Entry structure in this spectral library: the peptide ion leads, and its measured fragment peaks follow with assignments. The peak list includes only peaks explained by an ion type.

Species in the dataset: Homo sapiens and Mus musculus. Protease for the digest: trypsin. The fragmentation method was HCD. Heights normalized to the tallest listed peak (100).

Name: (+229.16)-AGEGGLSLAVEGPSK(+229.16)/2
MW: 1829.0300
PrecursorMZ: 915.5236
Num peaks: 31
230.170 100 cleaved tag
273.212 11 a1
301.207 15 b1
358.228 10 b2
376.275 31 y1
459.275 12 a3
487.271 25 b3
544.290 9 b4
560.360 26 y3
601.312 20 b5
617.380 62 y4
686.401 14 a6
714.393 19 b6
728.411 8 y5-H2O
746.419 27 y5
773.427 6 a7
783.421 7 b7-H2O
801.428 30 b7
845.487 14 y6
896.499 8 b8-H2O
906.512 6 precursor-H2O 2+
907.000 4 precursor-NH3 2+
957.551 5 a9
985.547 42 b9
1029.621 5 y8
1084.613 15 b10
1116.632 11 y9
1213.649 17 b11
1270.668 6 b12
1343.769 7 y12
1529.831 8 y14
Confidence: 99%

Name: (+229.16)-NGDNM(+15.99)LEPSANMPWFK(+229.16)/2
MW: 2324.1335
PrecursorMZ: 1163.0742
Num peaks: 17
230.169 100 cleaved tag
376.275 44 y1
501.213 11 int. PSANM
516.260 38 b3
523.341 38 y2
602.311 11 a4
630.299 21 b4
709.415 12 y3
713.341 20 b5-CH4SO
806.473 100 y4
826.425 30 b6-CH4SO
937.508 13 y5
955.466 59 b7-CH4SO
1019.467 17 b7
1051.571 11 y6
1131.062 26 precursor-CH4SO 2+
1306.674 46 y9
Confidence: 99%

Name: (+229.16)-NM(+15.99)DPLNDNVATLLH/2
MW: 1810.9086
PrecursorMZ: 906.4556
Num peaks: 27
110.071 26 imm(H)
156.077 100 y1
173.092 4 int. AT
230.077 12 int. ND
230.170 24 cleaved tag
251.150 7 y2-H2O
269.162 30 y2
316.219 8 a1
344.121 4 int. NDN
344.214 9 b1
382.244 5 y3
427.254 4 b2-CH4SO
440.216 4 int. DPLN
491.251 7 b2
542.280 47 b3-CH4SO
554.256 5 int. PLNDN
606.279 40 b3
703.328 5 b4
752.417 7 b5-CH4SO
816.420 17 b5
930.453 6 b6
981.485 9 b7-CH4SO
1045.481 7 b7
1046.485 7 b7 13C
1095.526 6 b8-CH4SO
1159.543 13 b8
1194.598 4 b9-CH4SO
Confidence: 90%